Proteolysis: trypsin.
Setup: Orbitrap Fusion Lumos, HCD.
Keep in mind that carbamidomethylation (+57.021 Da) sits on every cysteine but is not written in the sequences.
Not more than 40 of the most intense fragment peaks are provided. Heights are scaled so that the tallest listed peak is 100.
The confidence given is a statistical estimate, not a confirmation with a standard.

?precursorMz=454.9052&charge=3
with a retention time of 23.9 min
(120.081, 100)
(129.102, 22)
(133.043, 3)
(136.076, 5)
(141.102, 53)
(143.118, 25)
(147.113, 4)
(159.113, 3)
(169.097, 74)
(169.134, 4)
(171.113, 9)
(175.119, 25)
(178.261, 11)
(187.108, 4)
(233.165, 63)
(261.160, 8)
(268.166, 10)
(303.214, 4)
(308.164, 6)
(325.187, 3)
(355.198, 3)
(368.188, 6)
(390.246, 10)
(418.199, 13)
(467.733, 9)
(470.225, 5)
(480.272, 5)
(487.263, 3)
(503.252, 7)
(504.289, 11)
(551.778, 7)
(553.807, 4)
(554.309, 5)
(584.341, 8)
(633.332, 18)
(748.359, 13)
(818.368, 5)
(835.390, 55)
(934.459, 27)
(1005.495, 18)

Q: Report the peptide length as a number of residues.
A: The peptide has 12 residues.

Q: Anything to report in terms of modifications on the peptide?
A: No, none.

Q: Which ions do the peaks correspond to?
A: 175.119 y1 +R; 303.214 y2 +K; 390.246 y3 +S; 504.289 y4 +N; 633.332 y5 +E; 748.359 y6 +D; 835.390 y7 +S; 418.199 y7 2+; 934.459 y8 +V; 467.733 y8 2+; 1005.495 y9 +A; 503.252 y9 2+; 551.778 y10 2+ +P; 368.188 y10 3+; 261.160 b2 +FL; 487.263 y4-NH3; 308.164 y5-H2O 2+; 818.368 y7-NH3; 233.165 a2; 141.102 internal PA-CO; 143.118 internal AV-CO; 159.113 internal VS-CO; 169.097 internal PA; 171.113 internal AV; 187.108 internal VS; 268.166 internal PAV; 355.198 internal PAVS; 470.225 internal PAVSD; 120.081 F immonium

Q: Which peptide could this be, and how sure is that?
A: FLPAVSDENSKR [almost certain]